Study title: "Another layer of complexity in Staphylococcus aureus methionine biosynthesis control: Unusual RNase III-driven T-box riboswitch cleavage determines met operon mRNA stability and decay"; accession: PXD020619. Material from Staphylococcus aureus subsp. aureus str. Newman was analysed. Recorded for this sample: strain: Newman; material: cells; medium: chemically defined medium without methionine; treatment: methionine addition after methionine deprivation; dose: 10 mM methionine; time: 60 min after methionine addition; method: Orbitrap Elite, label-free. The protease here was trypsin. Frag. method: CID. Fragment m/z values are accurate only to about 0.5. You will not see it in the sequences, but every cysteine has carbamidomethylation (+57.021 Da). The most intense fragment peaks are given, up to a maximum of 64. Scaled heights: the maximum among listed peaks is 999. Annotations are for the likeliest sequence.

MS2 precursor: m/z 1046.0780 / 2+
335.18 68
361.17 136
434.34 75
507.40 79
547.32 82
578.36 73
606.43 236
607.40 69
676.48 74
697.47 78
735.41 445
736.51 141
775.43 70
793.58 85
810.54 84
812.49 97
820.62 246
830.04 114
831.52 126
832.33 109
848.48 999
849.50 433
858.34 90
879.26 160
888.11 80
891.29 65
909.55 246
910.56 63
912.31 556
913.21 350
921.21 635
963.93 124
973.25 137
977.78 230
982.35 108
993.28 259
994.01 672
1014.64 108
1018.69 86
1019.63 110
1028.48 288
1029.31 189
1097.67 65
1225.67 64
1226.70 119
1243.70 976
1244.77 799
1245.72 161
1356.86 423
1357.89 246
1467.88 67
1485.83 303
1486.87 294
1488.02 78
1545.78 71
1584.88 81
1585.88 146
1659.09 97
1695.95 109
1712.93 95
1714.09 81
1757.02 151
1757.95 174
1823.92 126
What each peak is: y3+ (335.18), b3-H2O+ (361.17), y4+ (434.34), b4+ (507.40), y5+ (547.32), a5+ (578.36), b5+ (606.43), b5+ iso1 (607.40), y6+ (676.48), b6+ (735.41), b6+ iso1 (736.51), y7+ (775.43), a7+ or b14-H2O++ (820.62), b7-NH3+ (831.52), b7+ (848.48), b7+ iso1 (849.50), b15++ (879.26), y16++ (921.21), b17++ (973.25), y17++ (977.78), y9+ (1018.69), y11-H2O+ (1225.67), y11-NH3+ (1226.70), y11+ (1243.70), y11+ iso1 (1244.77), y12+ (1356.86), y12+ iso1 (1357.89), y13-H2O+ (1467.88), y13+ (1485.83), y13+ iso1 (1486.87), y14+ (1584.88), y15-NH3+ (1695.95), y15+ (1712.93), y15+ iso1 (1714.09), b15+ (1757.02), b15+ iso1 (1757.95), y16-NH3+ (1823.92)
Best hit: HLQQVELPKNEVEIVSTK
Assignment confidence: 0.99
PTMs: none
Chemical formula: C92H155N25O30
Monoisotopic mass: 2090.1372 Da
Mass error: +2.0 ppm
Bonds covered: 14 of 17
Protein's organism: Staphylococcus aureus